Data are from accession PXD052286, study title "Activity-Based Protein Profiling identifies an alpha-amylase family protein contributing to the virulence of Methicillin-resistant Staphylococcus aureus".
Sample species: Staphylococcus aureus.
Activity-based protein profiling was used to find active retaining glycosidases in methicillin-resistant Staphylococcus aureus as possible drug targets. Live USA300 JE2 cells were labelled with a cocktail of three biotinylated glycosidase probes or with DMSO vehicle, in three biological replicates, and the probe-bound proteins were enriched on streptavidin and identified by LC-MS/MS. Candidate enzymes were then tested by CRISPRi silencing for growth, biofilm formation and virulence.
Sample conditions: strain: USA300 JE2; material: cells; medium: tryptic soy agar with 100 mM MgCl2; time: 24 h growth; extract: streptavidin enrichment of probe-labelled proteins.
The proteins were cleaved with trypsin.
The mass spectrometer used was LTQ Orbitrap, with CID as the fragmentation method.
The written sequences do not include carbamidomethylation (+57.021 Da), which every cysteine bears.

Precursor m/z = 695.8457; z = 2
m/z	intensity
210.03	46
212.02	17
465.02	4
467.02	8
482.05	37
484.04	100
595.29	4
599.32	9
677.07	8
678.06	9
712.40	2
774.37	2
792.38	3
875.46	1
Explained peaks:
599.32  y5
712.40  y6
774.37  b7-H2O
792.38  b7
875.46  y7
Proposed sequence: EAVDTYIPTPER, highly likely
Elemental formula: C61H95N15O22 | Calculated mass: 1389.6776 Da | Matched intensity: 7% | Bond coverage: 3 of 11 | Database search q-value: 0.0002 | Source protein: Elongation factor Tu (tuf, P64028) | Position in protein: 194-205 | Taxon: Staphylococcus aureus